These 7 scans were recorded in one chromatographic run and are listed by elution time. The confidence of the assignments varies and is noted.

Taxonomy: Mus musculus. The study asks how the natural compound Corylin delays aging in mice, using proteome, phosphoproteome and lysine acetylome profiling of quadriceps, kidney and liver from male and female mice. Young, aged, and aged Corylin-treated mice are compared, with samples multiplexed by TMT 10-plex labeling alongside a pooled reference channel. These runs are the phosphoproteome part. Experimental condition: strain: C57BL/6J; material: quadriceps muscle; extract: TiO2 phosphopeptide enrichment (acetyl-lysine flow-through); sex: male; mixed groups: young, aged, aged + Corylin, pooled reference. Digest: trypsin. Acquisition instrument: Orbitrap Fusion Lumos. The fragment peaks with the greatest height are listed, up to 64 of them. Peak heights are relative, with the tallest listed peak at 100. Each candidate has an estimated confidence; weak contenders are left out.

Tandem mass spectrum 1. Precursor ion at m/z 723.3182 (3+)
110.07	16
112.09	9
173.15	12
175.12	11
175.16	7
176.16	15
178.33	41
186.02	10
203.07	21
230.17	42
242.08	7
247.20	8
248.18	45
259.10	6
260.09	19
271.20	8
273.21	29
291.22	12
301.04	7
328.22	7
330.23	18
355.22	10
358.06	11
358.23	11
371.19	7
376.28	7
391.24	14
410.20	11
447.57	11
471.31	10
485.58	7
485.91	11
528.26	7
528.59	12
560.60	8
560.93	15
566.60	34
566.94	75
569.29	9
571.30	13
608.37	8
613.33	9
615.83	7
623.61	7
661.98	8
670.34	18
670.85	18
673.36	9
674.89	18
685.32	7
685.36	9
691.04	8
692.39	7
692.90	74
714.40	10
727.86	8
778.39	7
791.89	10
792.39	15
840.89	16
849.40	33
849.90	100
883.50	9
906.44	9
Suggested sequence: [TMT6plex]-QLHGHREHDNEDLGDS[Phospho]
Confidence in the match: near certain, 99%
Could also be: -
Explained peaks:
110.07	16	imm H
112.09	9	imm R-NH3
173.15	12	?
175.12	11	?
175.16	7	?
176.16	15	?
178.33	41	?
186.02	10	y1
203.07	21	y2-H3PO4
230.17	42	intact tag
242.08	7	?
247.20	8	?
248.18	45	?
259.10	6	?
260.09	19	y3-H3PO4
271.20	8	?
273.21	29	?
291.22	12	?
301.04	7	y2
328.22	7	?
330.23	18	a1
355.22	10	?
358.06	11	y3
358.23	11	b1
371.19	7	?
376.28	7	?
391.24	14	?
410.20	11	?
447.57	11	?
471.31	10	b2
485.58	7	?
485.91	11	?
528.26	7	?
528.59	12	?
560.60	8	?
560.93	15	?
566.60	34	?
566.94	75	?
569.29	9	?
571.30	13	?
608.37	8	b3
613.33	9	?
615.83	7	?
623.61	7	?
661.98	8	?
670.34	18	b9++
670.85	18	b9++ M+1
673.36	9	?
674.89	18	?
685.32	7	?
685.36	9	?
691.04	8	?
692.39	7	?
692.90	74	?
714.40	10	?
727.86	8	?
778.39	7	?
791.89	10	b11++
792.39	15	b11++ M+1
840.89	16	b12-NH3++
849.40	33	b12++
849.90	100	?
883.50	9	?
906.44	9	?

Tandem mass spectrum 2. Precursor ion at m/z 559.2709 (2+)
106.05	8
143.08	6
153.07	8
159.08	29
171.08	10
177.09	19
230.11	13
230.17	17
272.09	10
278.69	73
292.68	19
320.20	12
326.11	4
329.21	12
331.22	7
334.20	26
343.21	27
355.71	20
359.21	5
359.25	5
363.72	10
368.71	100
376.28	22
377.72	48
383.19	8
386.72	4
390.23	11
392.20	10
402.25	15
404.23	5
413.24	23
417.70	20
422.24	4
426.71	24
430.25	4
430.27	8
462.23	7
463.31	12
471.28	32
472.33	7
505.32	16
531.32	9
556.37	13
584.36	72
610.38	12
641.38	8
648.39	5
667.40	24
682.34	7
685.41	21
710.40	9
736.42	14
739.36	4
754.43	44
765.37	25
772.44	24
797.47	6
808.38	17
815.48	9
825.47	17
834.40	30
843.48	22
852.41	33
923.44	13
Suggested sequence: [TMT6plex]-TAS[Phospho]LTSAAS
Confidence in the match: near certain, 99%
Could also be: -
Explained peaks:
106.05	8	y1
143.08	6	?
153.07	8	?
159.08	29	y2-H2O
171.08	10	?
177.09	19	y2
230.11	13	y3-H2O
230.17	17	intact tag
272.09	10	?
278.69	73	?
292.68	19	?
320.20	12	?
326.11	4	?
329.21	12	?
331.22	7	b1
334.20	26	?
343.21	27	?
355.71	20	?
359.21	5	?
359.25	5	?
363.72	10	?
368.71	100	?
376.28	22	?
377.72	48	?
383.19	8	?
386.72	4	?
390.23	11	?
392.20	10	?
402.25	15	b2
404.23	5	?
413.24	23	?
417.70	20	?
422.24	4	?
426.71	24	?
430.25	4	?
430.27	8	?
462.23	7	?
463.31	12	?
471.28	32	b3-H3PO4
472.33	7	?
505.32	16	?
531.32	9	?
556.37	13	?
584.36	72	b4-H3PO4
610.38	12	?
641.38	8	?
648.39	5	?
667.40	24	?
682.34	7	b4
685.41	21	b5-H3PO4
710.40	9	?
736.42	14	?
739.36	4	?
754.43	44	?
765.37	25	b5-H2O
772.44	24	b6-H3PO4
797.47	6	?
808.38	17	?
815.48	9	?
825.47	17	?
834.40	30	?
843.48	22	b7-H3PO4
852.41	33	b6-H2O
923.44	13	b7-H2O

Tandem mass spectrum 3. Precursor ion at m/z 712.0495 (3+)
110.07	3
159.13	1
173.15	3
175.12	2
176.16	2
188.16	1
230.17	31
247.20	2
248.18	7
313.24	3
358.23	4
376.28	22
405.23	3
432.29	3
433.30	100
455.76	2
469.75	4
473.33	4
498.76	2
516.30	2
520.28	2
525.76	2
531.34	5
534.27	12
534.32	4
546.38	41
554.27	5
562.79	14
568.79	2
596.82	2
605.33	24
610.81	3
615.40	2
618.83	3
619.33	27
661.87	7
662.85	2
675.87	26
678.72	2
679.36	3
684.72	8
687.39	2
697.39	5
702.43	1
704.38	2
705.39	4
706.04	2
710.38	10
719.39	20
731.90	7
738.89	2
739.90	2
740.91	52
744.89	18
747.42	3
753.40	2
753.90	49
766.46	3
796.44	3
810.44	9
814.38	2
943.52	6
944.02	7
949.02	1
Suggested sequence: [TMT6plex]-QASHREEGILSC[Methylthio]IGK[TMT6plex] via the M+2 peak
Confidence in the match: near certain, 99%
Could also be: -
Explained peaks:
110.07	3	imm H
159.13	1	?
173.15	3	?
175.12	2	?
176.16	2	?
188.16	1	?
230.17	31	intact tag
247.20	2	?
248.18	7	?
313.24	3	?
358.23	4	b1
376.28	22	y1
405.23	3	b5++
432.29	3	?
433.30	100	y2
455.76	2	?
469.75	4	b6++
473.33	4	?
498.76	2	?
516.30	2	b3
520.28	2	?
525.76	2	b7-NH3++
531.34	5	?
534.27	12	b7++
534.32	4	?
546.38	41	y3
554.27	5	b8-NH3++
562.79	14	b8++
568.79	2	?
596.82	2	?
605.33	24	?
610.81	3	b9-NH3++
615.40	2	?
618.83	3	?
619.33	27	b9++
661.87	7	?
662.85	2	?
675.87	26	b10++
678.72	2	?
679.36	3	?
684.72	8	?
687.39	2	?
697.39	5	?
702.43	1	?
704.38	2	?
705.39	4	?
706.04	2	?
710.38	10	b11-H2O++
719.39	20	b11++
731.90	7	?
738.89	2	?
739.90	2	?
740.91	52	?
744.89	18	?
747.42	3	?
753.40	2	?
753.90	49	?
766.46	3	?
796.44	3	?
810.44	9	?
814.38	2	?
943.52	6	?
944.02	7	?
949.02	1	?

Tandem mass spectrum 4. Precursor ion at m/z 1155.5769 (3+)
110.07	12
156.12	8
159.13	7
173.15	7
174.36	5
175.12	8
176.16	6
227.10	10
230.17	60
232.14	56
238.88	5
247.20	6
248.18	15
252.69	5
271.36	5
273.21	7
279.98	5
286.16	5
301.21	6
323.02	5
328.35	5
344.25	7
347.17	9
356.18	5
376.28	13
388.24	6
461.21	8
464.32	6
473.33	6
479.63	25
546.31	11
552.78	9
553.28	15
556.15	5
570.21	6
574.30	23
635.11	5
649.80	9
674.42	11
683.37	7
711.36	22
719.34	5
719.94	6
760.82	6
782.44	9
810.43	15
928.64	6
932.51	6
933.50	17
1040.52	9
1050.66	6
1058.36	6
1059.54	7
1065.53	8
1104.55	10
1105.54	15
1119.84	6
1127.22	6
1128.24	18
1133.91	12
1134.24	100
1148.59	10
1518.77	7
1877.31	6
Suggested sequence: [TMT6plex]-ASGEHVTEEEIESLM[Oxidation]K[TMT6plex]DGDK[TMT6plex]N[Deamidated]NDGR
Confidence in the match: likely, 80%
Could also be: [TMT6plex]-ASGEHVTEEEIESLM[Oxidation]K[TMT6plex]DGDK[TMT6plex]NN[Deamidated]DGR [long shot, 10%]; [TMT6plex]-ASGEHVTEEEIESLM[Oxidation]K[TMT6plex]DGDK[TMT6plex]NNDGR via the M+1 peak [long shot, 5%]
Explained peaks for the leading candidate:
110.07	12	imm H
156.12	8	?
159.13	7	?
173.15	7	?
174.36	5	?
175.12	8	y1
176.16	6	?
227.10	10	?
230.17	60	intact tag
232.14	56	y2
238.88	5	?
247.20	6	?
248.18	15	?
252.69	5	?
271.36	5	?
273.21	7	a1
279.98	5	?
286.16	5	?
301.21	6	b1
323.02	5	?
328.35	5	?
344.25	7	?
347.17	9	y3
356.18	5	b5++
376.28	13	?
388.24	6	b2
461.21	8	y4
464.32	6	?
473.33	6	?
479.63	25	?
546.31	11	a4
552.78	9	?
553.28	15	y8++
556.15	5	?
570.21	6	?
574.30	23	b4
635.11	5	?
649.80	9	b10++
674.42	11	?
683.37	7	a5
711.36	22	b5
719.34	5	?
719.94	6	?
760.82	6	?
782.44	9	a6
810.43	15	b6
928.64	6	?
932.51	6	?
933.50	17	y6
1040.52	9	b8
1050.66	6	?
1058.36	6	?
1059.54	7	?
1065.53	8	?
1104.55	10	?
1105.54	15	y8
1119.84	6	?
1127.22	6	?
1128.24	18	?
1133.91	12	?
1134.24	100	prec-CH4SO+++
1148.59	10	?
1518.77	7	?
1877.31	6	?

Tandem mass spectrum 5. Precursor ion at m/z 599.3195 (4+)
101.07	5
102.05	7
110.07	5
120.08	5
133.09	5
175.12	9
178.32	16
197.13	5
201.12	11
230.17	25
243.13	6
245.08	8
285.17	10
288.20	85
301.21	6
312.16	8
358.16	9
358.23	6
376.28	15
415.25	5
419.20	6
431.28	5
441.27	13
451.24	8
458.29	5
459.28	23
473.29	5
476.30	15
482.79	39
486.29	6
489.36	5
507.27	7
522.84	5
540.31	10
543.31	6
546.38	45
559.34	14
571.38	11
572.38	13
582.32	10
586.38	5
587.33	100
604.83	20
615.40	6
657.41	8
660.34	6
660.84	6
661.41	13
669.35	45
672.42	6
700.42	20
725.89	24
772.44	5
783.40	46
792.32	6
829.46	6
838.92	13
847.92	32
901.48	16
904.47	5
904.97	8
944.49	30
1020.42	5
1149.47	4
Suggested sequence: [TMT6plex]-AGTQIEN[Deamidated]IEEDFRDGLK[TMT6plex]
Confidence in the match: near certain, 99%
Could also be: -
Explained peaks:
101.07	5	imm Q
102.05	7	imm E
110.07	5	?
120.08	5	imm F
133.09	5	?
175.12	9	?
178.32	16	?
197.13	5	?
201.12	11	?
230.17	25	intact tag
243.13	6	int(IE)
245.08	8	int(EN[Deamidated])
285.17	10	?
288.20	85	?
301.21	6	b1
312.16	8	?
358.16	9	int(IEN[Deamidated])
358.23	6	b2
376.28	15	y1
415.25	5	?
419.20	6	int(DFR)
431.28	5	a3
441.27	13	b3-H2O
451.24	8	?
458.29	5	?
459.28	23	b3
473.29	5	?
476.30	15	?
482.79	39	y6++
486.29	6	?
489.36	5	y2
507.27	7	?
522.84	5	?
540.31	10	y7++
543.31	6	?
546.38	45	y3
559.34	14	a4
571.38	11	?
572.38	13	?
582.32	10	?
586.38	5	?
587.33	100	b4
604.83	20	y8++
615.40	6	?
657.41	8	?
660.34	6	y9-H2O++
660.84	6	y9-H2O++ M+1
661.41	13	y4
669.35	45	y9++
672.42	6	a5
700.42	20	b5
725.89	24	y10++
772.44	5	?
783.40	46	y11++
792.32	6	?
829.46	6	b6
838.92	13	y12-H2O++
847.92	32	y12++
901.48	16	?
904.47	5	y13++
904.97	8	y13++ M+1
944.49	30	b7
1020.42	5	?
1149.47	4	?

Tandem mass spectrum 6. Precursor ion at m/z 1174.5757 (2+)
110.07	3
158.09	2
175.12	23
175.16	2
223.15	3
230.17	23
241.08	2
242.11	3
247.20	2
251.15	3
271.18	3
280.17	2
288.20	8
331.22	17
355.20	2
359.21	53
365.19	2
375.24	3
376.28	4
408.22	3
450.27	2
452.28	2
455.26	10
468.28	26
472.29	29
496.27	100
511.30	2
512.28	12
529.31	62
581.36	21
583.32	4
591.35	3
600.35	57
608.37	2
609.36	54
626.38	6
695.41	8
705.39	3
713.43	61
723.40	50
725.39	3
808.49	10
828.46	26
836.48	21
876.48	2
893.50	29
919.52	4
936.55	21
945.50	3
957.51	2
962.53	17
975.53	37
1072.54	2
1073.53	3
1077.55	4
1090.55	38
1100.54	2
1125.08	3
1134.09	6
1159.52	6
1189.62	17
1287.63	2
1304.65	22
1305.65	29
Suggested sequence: [TMT6plex]-EHINLGC[Methylthio]DVDFDIAGPSIR via the M+2 peak
Confidence in the match: near certain, 99%
Could also be: -
Explained peaks:
110.07	3	imm H
158.09	2	y1-NH3
175.12	23	y1
175.16	2	?
223.15	3	int(HI-CO)
230.17	23	intact tag
241.08	2	?
242.11	3	int(GPS)
247.20	2	?
251.15	3	int(HI)
271.18	3	y2-NH3
280.17	2	?
288.20	8	y2
331.22	17	a1
355.20	2	int(GPSI)
359.21	53	b1
365.19	2	int(HIN)
375.24	3	y3
376.28	4	?
408.22	3	?
450.27	2	?
452.28	2	?
455.26	10	y4-NH3
468.28	26	a2
472.29	29	y4
496.27	100	b2
511.30	2	y5-H2O
512.28	12	y5-NH3
529.31	62	y5
581.36	21	a3
583.32	4	y6-NH3
591.35	3	b3-H2O
600.35	57	y6
608.37	2	?
609.36	54	b3
626.38	6	?
695.41	8	a4
705.39	3	b4-H2O
713.43	61	y7
723.40	50	b4
725.39	3	?
808.49	10	a5
828.46	26	y8
836.48	21	b5
876.48	2	b6-NH3
893.50	29	b6
919.52	4	?
936.55	21	?
945.50	3	?
957.51	2	y9-H2O
962.53	17	?
975.53	37	y9
1072.54	2	y10-H2O
1073.53	3	y10-NH3
1077.55	4	?
1090.55	38	y10
1100.54	2	?
1125.08	3	?
1134.09	6	?
1159.52	6	?
1189.62	17	y11
1287.63	2	y12-NH3
1304.65	22	y12
1305.65	29	y12 M+1

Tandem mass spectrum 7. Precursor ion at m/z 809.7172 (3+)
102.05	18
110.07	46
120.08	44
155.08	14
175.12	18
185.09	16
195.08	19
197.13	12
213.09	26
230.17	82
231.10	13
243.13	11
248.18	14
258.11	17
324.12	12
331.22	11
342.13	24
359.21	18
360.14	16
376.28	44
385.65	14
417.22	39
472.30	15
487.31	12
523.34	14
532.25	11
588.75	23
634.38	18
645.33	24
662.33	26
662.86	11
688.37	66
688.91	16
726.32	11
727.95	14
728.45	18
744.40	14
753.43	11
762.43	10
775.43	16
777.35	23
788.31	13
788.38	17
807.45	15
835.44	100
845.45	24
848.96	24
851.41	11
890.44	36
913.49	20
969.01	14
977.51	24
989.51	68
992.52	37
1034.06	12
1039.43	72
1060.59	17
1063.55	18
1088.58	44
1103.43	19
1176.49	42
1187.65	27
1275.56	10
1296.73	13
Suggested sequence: [TMT6plex]-EISEFPGVVHC[Methylthio]LDFQ[Deamidated]QM[Oxidation]R
Confidence in the match: toss-up, 50%
Could also be: [TMT6plex]-EISEFPGVVHC[Methylthio]LDFQQ[Deamidated]M[Oxidation]R [toss-up, 50%]
The site of the modification is ambiguous.
Explained peaks for the leading candidate:
102.05	18	imm E
110.07	46	imm H
120.08	44	imm F
155.08	14	?
175.12	18	y1
185.09	16	?
195.08	19	?
197.13	12	?
213.09	26	?
230.17	82	intact tag
231.10	13	?
243.13	11	?
248.18	14	?
258.11	17	?
324.12	12	?
331.22	11	a1
342.13	24	?
359.21	18	b1
360.14	16	?
376.28	44	?
385.65	14	?
417.22	39	?
472.30	15	b2
487.31	12	?
523.34	14	?
532.25	11	?
588.75	23	?
634.38	18	?
645.33	24	?
662.33	26	y5-CH4SO
662.86	11	b10++
688.37	66	b4
688.91	16	?
726.32	11	y5
727.95	14	?
728.45	18	?
744.40	14	?
753.43	11	?
762.43	10	?
775.43	16	?
777.35	23	y6-CH4SO
788.31	13	?
788.38	17	prec-CH4SO+++
807.45	15	a5
835.44	100	b5
845.45	24	?
848.96	24	?
851.41	11	b13++
890.44	36	y7-CH4SO
913.49	20	?
969.01	14	?
977.51	24	?
989.51	68	b7
992.52	37	?
1034.06	12	?
1039.43	72	y8-CH4SO
1060.59	17	a8
1063.55	18	?
1088.58	44	b8
1103.43	19	y8
1176.49	42	y9-CH4SO
1187.65	27	b9
1275.56	10	y10-CH4SO
1296.73	13	?